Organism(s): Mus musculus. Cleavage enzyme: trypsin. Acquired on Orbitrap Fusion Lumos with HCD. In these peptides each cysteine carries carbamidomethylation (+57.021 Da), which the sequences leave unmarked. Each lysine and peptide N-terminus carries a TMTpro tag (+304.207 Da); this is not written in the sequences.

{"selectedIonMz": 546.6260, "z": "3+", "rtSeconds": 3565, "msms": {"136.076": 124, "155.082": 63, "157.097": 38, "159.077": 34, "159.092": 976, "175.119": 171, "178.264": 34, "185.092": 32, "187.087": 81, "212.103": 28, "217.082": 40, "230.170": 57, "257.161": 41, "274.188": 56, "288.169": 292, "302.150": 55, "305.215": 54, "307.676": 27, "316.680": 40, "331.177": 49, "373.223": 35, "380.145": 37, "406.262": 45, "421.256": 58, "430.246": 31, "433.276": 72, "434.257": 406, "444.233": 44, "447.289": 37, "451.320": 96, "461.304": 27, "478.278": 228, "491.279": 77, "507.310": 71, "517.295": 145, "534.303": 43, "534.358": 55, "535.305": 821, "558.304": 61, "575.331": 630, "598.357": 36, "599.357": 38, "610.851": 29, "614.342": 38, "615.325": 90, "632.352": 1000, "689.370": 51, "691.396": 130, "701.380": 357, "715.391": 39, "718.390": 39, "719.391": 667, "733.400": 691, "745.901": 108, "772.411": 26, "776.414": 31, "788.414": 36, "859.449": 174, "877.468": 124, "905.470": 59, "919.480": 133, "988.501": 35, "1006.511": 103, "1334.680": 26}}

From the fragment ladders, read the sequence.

The precursor m/z of 546.6260 at charge 3+ translates to a neutral mass of 1636.856 Da.

The y series is read from the C-terminus and starts from water plus a proton (19.018):
y1 175.119: +156.101 = R
y2 274.188: +99.069 = V
y3 421.256: +147.068 = F
y4 478.278: +57.022 = G
y5 575.331: +97.053 = P
y7 733.400: +158.069 = a gap (could be A + S, or G + T, in either order)
y8 919.480: +186.080 = W
From the end of the y ladder to the whole peptide (MH+): 718.38 = a gap, left open

For the b series, read from the N-terminus and start from a proton (1.007):
b1 434.257: +433.250 = E with the terminal +304.21
b2 535.305: +101.048 = T
b3 632.352: +97.047 = P
b4 719.391: +87.039 = S
b5 905.470: +186.079 = W
b6 1006.511: +101.041 = T

Across the two ladders, b 1006.511 to the complement of y 575.331: 57.03 = G

Answer: the peptide is ETPSWTGPGFVR, with calculated mass 1636.853 Da.

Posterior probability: 0.99
Peak assignments:
632.352,b3
159.092,immonium W
535.305,b2
733.400,y7
719.391,b4
575.331,y5
434.257,b1
701.380,b4-18
288.169,y5^2+
478.278,y4
175.119,y1
517.295,b2-18
919.480,y8
691.396,a4
1006.511,b6
615.325,y6-17
507.310,a2
155.082,int. GP
558.304,y5-17
905.470,b5
421.256,y3
274.188,y2
302.150,int. PGF
305.215,tag ion
406.262,a1
257.161,y2-17
316.680,y6^2+
715.391,y7-18
157.097,int. PS-28
614.342,b3-18
988.501,b6-18
159.077,int. TG
185.092,int. PS
212.103,int. GPG